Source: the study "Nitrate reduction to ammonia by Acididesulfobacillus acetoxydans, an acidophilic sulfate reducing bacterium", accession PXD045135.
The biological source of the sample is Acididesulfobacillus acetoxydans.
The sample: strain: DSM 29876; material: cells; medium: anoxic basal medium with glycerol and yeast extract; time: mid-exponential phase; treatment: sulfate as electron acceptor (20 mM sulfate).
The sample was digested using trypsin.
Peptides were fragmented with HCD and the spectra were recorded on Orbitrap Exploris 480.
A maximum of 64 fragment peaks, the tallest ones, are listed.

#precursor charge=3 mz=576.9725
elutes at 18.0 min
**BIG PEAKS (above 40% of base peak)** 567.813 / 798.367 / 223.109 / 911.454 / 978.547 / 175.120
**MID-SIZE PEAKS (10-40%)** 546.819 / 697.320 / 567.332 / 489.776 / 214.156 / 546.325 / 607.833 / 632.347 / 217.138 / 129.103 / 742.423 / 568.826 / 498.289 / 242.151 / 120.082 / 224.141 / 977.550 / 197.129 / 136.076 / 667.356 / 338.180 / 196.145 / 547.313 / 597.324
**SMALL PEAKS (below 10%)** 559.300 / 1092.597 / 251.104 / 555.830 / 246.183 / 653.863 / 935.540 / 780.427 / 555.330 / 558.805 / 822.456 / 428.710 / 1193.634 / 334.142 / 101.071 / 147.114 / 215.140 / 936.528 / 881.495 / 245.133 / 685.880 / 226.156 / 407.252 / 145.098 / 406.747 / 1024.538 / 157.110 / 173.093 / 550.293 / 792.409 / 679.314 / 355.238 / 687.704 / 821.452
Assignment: SYTAITNPTINSYKR - secure, 99%
Calculated mass: 1727.8842 Da | Explained intensity: 26% | From protein: Glutamine synthetase (DEACI_1897, A0A8S0VWU5) | Residues: 281-295 | Taxon: Acididesulfobacillus acetoxydans
Peak identities:
- y1 +R, 175.120
- y5, 667.356
- y7 +TI, 881.495
- y8 +P, 978.547
- y8^2, 489.776
- y9 +N, 1092.597
- y10 +T, 1193.634
- y10^2, 597.324
- y11^2 +I, 653.863
- y14^2 +YTA, 821.452
- b2 +SY, 251.104
- y1-H2O, 157.110
- b3-H2O, 334.142
- a2, 223.109
- imm. Y, 136.076
Further peaks fit a co-eluting peptide: QLLTETEYR, charge 2, m/z 576.80; its peaks: b2 242.151, b3 355.238, y5 697.320, y6 798.367, y7 911.454, y8 1024.538